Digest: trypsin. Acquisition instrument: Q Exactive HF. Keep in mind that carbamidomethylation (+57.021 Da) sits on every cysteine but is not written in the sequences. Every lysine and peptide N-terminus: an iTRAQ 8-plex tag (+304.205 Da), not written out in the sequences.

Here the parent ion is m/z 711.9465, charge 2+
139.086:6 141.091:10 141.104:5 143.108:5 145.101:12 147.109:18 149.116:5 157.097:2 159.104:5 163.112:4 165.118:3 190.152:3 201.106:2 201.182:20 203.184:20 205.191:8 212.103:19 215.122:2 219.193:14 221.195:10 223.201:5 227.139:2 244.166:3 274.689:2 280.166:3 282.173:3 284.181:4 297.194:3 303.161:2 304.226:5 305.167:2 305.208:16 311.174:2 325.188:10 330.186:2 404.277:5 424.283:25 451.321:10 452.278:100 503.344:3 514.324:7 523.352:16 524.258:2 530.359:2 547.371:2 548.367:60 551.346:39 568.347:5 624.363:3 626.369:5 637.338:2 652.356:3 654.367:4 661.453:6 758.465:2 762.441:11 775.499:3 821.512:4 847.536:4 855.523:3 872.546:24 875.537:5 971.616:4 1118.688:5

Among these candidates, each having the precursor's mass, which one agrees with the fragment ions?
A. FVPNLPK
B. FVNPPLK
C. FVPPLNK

Answer: A

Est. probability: 99%
Labelled peaks: 452.278 -> b1+, 548.367 -> y2+, 551.346 -> b2+, 424.283 -> a1+, 872.546 -> y5+, 212.103 -> PN internal, 523.352 -> a2+, 762.441 -> b4+, 451.321 -> y1+, 325.188 -> PNL internal, 661.453 -> y3+, 875.537 -> b5+, 847.536 -> a5+, 971.616 -> y6+, 775.499 -> y4+, 855.523 -> y5-NH3+, 530.359 -> y2-H2O+, 758.465 -> y4-NH3+